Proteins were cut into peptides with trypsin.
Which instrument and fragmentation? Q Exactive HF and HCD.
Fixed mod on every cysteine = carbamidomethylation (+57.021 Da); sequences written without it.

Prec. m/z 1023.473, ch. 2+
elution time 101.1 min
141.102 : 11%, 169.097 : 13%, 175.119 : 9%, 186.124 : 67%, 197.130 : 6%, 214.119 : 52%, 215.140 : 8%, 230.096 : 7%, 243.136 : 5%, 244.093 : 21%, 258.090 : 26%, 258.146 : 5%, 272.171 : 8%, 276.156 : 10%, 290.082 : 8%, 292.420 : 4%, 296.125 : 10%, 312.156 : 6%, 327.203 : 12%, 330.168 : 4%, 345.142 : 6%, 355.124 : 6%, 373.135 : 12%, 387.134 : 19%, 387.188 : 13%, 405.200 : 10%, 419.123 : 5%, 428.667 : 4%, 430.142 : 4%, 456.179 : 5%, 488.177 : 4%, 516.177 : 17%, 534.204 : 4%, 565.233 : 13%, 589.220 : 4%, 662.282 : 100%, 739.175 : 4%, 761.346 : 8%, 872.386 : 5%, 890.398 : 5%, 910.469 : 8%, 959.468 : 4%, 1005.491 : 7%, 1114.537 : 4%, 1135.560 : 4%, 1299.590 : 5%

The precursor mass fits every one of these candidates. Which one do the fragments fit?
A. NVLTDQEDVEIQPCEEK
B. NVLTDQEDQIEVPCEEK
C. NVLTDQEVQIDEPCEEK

Answer: B
b and y ions that find a matching peak: 6 for A, 8 for B and 6 for C.

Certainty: 0.99
Identified fragments:
276.156 y2
405.200 y3
565.233 y4
662.282 y5
761.346 y6
890.398 y7
214.119 b2
327.203 b3
258.146 y2-H2O
387.188 y3-H2O
872.386 y7-H2O
186.124 a2
197.130 internal-VP
215.140 internal-LT
230.096 internal-PC-CO
243.136 internal-IE
244.093 internal-DQ
258.090 internal-PC
290.082 internal-CE
312.156 internal-LTD-H2O
330.168 internal-LTD
345.142 internal-TDQ
355.124 internal-DQE-H2O
373.135 internal-DQE
387.134 internal-PCE
419.123 internal-CEE
516.177 internal-PCEE